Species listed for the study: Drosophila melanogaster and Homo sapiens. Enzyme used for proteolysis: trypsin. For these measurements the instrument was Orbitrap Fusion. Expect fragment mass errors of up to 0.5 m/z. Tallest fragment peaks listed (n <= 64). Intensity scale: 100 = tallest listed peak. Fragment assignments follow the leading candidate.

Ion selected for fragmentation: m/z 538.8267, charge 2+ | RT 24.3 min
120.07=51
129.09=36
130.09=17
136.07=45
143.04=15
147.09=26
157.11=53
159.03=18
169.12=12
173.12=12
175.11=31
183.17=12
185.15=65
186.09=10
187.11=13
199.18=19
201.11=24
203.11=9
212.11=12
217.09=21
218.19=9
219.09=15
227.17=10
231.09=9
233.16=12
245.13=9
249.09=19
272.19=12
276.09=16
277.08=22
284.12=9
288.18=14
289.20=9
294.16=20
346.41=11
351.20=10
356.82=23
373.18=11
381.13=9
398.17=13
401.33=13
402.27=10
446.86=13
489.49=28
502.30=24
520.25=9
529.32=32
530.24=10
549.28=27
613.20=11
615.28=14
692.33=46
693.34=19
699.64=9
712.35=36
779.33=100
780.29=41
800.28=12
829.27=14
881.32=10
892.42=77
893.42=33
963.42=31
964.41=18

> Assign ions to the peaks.
175.11: y1
288.18: y2
401.33: y3
529.32: y4
692.33: y5
779.33: y6
892.42: y7
446.86: y7++
963.42: y8
185.15: b2
520.25: a5
157.11: a2 or y1-H2O
136.07: Imm-Y
693.34: y5 iso1
780.29: y6 iso1
893.42: y7 iso1
964.41: y8 iso1

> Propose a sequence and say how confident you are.
1. LALSYQIIR, 99%